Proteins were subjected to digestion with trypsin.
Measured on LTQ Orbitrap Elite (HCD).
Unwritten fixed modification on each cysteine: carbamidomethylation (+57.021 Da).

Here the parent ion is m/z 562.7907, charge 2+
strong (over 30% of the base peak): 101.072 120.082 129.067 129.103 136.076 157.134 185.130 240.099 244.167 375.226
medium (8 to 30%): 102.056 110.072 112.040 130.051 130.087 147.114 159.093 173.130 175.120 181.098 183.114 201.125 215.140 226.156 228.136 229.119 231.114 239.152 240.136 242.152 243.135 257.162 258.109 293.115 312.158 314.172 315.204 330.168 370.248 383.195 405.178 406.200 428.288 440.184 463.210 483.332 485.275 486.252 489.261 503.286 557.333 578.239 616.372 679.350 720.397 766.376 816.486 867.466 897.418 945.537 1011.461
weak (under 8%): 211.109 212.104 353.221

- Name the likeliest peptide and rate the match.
  1. [Acetyl]-SQFYELAPK (fairly confident)

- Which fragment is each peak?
  101.072: imm. Q | 102.056: a1 | 120.082: imm. F | 129.103: y1-H2O | 130.051: b1 | 130.087: y1-NH3 | 136.076: imm. Y | 147.114: y1 | 226.156: y2-H2O | 240.099: b2-H2O | 244.167: y2 | 258.109: b2 | 314.172: internal-ELA | 315.204: y3 | 405.178: b3 | 406.200: internal-YEL | 428.288: y4 | 440.184: internal-FYE | 489.261: y8-H2O++ | 557.333: y5 | 720.397: y6 | 867.466: y7

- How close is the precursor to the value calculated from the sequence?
  The error is +10.5 ppm, given a calculated m/z of 562.7848.